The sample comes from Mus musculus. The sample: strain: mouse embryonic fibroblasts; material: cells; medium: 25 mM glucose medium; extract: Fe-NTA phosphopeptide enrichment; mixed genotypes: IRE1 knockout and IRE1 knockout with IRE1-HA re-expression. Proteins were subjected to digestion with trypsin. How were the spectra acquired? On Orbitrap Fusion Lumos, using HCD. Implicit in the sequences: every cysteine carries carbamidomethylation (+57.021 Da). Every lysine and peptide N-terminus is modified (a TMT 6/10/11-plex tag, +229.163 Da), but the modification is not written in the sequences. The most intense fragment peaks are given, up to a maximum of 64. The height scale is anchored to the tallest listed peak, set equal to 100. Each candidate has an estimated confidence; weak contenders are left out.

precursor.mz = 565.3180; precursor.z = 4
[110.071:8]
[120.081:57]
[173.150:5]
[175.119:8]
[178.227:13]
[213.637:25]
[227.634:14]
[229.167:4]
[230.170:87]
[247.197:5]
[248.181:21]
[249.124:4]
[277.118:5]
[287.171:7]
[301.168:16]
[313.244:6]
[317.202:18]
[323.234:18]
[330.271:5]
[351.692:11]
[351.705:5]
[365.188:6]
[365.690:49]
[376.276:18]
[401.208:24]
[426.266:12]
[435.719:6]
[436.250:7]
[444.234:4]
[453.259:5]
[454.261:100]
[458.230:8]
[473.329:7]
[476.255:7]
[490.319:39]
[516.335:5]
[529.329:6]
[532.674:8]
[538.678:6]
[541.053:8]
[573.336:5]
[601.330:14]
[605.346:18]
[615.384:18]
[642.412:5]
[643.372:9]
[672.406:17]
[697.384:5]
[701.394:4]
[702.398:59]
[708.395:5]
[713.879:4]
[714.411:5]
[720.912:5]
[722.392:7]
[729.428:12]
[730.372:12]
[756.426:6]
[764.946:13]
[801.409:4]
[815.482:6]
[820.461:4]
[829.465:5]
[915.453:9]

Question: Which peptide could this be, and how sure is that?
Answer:
* SHFEANNGKLPDNK 99%

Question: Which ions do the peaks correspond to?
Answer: 376.276 -> y1+, 490.319 -> y2+, 605.346 -> y3+, 702.398 -> y4+, 351.705 -> y4++, 815.482 -> y5+, 615.384 -> y7++, 672.406 -> y8++, 729.428 -> y9++, 764.946 -> y10++, 829.465 -> y11++, 317.202 -> b1+, 454.261 -> b2+, 227.634 -> b2++, 601.330 -> b3+, 301.168 -> b3++, 730.372 -> b4+, 365.690 -> b4++, 801.409 -> b5+, 401.208 -> b5++, 915.453 -> b6+, 458.230 -> b6++, 722.392 -> b9++, 720.912 -> y9-NH3++, 756.426 -> y10-NH3++, 820.461 -> y11-H2O++, 436.250 -> b2-H2O+, 713.879 -> b9-NH3++, 426.266 -> a2+, 573.336 -> a3+, 249.124 -> int FE-CO, 277.118 -> int FE, 529.329 -> int NGK, 642.412 -> int NGKL, 643.372 -> int NNGK, 110.071 -> imm(H), 120.081 -> imm(F), 230.170 -> intact tag

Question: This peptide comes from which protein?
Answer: Leucine--tRNA ligase, cytoplasmic (Lars1, Q8BMJ2), residues 959 to 972.